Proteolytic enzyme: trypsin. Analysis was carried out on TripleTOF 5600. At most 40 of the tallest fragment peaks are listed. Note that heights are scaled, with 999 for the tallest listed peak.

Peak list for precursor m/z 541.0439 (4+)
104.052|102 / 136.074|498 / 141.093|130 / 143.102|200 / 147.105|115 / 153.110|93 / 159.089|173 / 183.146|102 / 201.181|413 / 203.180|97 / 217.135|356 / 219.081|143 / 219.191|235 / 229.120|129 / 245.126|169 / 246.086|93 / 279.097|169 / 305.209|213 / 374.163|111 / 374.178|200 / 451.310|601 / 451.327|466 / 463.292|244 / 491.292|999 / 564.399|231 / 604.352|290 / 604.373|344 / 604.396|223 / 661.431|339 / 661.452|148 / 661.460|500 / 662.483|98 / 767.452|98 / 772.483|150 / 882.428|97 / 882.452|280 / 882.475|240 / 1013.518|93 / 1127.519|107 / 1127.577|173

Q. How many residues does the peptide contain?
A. 12 residues in total.

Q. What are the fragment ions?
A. 451.310 [y1 +K(itraq8)], 564.399 [y2 +L], 661.452 [y3 +P], 491.292 [b1 +(itraq8)-W], 604.373 [b2 +I], 767.452 [b3 +Y], 882.475 [b4 +D], 1013.518 [b5 +M], 772.483 [y4-H2O], 463.292 [a1], 217.135 [int(PF-CO)], 245.126 [int(PF)], 279.097 [int(YD)], 104.052 [imm(M)], 136.074 [imm(Y)], 159.089 [imm(W)], 305.209 [cleaved tag]

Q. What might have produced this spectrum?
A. (itraq8)-WIYDMNPFEPLK(itraq8) - high, 99%

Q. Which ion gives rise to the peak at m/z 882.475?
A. m/z 882.475 is assigned as b4, that is, the first 4 residues (WIYD), charge 1+.